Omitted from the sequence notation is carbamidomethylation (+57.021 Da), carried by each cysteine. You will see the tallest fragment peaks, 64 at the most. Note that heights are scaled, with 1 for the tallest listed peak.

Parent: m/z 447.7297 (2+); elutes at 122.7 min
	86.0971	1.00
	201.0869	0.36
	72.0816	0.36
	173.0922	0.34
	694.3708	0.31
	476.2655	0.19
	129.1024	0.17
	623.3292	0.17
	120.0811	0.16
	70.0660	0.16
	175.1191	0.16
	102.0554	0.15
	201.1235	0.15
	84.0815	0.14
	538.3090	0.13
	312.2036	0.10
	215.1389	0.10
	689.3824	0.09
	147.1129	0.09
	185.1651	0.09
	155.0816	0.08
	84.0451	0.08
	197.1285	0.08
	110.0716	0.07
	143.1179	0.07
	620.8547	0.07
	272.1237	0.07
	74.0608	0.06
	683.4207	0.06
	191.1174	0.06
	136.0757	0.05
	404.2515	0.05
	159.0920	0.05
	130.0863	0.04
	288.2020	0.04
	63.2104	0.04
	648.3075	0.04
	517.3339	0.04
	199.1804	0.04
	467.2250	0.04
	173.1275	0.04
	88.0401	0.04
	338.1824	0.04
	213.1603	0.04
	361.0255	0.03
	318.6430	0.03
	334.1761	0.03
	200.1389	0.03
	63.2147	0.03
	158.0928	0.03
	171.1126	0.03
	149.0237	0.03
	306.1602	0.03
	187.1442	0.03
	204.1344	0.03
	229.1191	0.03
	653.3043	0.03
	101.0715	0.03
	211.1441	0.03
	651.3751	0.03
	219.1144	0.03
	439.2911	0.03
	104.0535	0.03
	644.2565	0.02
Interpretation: AEAFGLMR, probability 95%
Mods: none
Calculated monoisotopic mass: 893.4429 Da
Matched intensity: 52%
Bonds covered: 5 of 7
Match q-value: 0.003
Observed mass: 893.445 Da
Order not fixed by the main ion series: A1-E2, G5-L6
Assignments: 86.0971 (imm L/I), 201.0869 (b2), 173.0922 (a2), 694.3708 (y6), 476.2655 (y4), 623.3292 (y5), 120.0811 (imm F), 175.1191 (y1), 102.0554 (imm E), 84.0451 (imm E-H2O), 143.1179 (int(GL-CO)), 272.1237 (b3), 191.1174 (int(AF-CO)), 158.0928 (y1-NH3), 171.1126 (int(GL)), 306.1602 (y2), 219.1144 (int(AF)), 104.0535 (imm M)

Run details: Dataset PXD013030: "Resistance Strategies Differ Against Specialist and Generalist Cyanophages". Digestion enzyme: trypsin. The fragmentation method was HCD, and the measurements were made on Q Exactive.